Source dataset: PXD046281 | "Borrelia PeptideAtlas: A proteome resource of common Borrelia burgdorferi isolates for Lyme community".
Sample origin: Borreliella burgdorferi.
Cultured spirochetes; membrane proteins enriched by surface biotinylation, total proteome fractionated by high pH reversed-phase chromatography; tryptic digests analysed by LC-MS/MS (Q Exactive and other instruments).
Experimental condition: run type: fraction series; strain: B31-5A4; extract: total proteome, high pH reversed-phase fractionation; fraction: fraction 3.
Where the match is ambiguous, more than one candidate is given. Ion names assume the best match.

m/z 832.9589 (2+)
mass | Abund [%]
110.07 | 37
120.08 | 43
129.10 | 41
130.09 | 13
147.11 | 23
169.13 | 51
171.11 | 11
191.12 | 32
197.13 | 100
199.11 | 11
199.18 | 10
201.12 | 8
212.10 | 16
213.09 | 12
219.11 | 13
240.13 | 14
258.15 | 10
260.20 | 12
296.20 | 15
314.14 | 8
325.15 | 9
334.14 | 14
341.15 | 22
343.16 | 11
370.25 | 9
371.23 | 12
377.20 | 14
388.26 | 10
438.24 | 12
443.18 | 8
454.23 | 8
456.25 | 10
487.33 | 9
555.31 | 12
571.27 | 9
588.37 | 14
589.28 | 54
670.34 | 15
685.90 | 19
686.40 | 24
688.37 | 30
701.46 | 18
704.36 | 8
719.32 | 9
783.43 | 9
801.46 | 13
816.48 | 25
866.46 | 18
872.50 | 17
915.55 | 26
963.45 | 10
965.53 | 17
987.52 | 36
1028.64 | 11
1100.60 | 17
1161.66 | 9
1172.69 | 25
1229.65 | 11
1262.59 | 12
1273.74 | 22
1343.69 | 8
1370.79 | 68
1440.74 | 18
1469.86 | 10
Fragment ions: none made
Putative peptide: no reliable match